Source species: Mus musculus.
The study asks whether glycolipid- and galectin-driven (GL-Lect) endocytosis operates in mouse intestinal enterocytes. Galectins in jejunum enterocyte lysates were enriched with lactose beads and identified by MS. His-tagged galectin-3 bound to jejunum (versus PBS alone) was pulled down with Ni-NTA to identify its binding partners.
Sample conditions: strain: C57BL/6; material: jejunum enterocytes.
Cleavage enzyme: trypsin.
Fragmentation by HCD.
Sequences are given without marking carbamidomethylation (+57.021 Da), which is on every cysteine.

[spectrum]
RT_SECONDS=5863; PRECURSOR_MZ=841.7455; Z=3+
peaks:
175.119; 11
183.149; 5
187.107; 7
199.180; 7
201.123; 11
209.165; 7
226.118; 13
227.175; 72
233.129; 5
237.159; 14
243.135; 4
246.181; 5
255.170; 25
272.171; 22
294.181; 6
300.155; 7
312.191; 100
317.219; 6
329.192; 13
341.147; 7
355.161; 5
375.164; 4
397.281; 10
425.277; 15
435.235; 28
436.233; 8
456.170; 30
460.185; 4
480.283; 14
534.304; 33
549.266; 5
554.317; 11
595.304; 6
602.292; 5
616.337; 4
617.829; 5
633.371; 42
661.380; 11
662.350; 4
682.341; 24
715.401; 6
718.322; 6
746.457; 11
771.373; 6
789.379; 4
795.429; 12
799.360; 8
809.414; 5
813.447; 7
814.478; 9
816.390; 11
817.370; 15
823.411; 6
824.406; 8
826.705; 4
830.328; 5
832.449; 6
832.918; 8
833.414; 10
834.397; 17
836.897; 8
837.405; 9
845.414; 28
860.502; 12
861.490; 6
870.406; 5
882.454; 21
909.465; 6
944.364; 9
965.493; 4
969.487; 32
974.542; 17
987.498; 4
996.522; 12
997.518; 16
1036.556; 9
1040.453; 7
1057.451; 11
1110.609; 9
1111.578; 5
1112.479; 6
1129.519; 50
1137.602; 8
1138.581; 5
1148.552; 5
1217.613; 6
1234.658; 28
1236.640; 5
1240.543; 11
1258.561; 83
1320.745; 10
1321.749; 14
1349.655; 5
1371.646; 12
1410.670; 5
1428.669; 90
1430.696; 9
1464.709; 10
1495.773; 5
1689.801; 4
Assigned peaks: y1 +R (175.119), y2 +P (272.171), y3 +Y (435.235), y4 +V (534.304), y5 +V (633.371), y6 +L (746.457), y7 +N (860.502), y8 +N (974.542), y9 +Y (1137.602), y10 +P (1234.658), y10²⁺ (617.829), y12 +DD (1464.709), y14²⁺ +PQ (845.414), b8 (834.397), y14-NH3²⁺ (836.897), b4-H2O (355.161), b8-H2O (816.390), b8-NH3 (817.370), PQD internal (341.147), PYN internal (375.164), PQDD internal (456.170), PYNNL internal (602.292), y14-NH3²⁺ M+1 (837.405)
Plausible peptides:
#1 GDLSFTNVPQDDPYNNLVVYPR | 99%
Modifications: none
Formula: C113H167N29O37
Error: +2.7 ppm
Matched intensity: 26%
Source protein: Arginase-2, mitochondrial (Arg2, O08691)
Protein positions: 69-90
Taxon: Mus musculus
Measured neutral mass: 2522.215 Da
Cleavage: one end was not made by the enzyme
Order not fixed by the main ion series: G1-V8, P9-Q10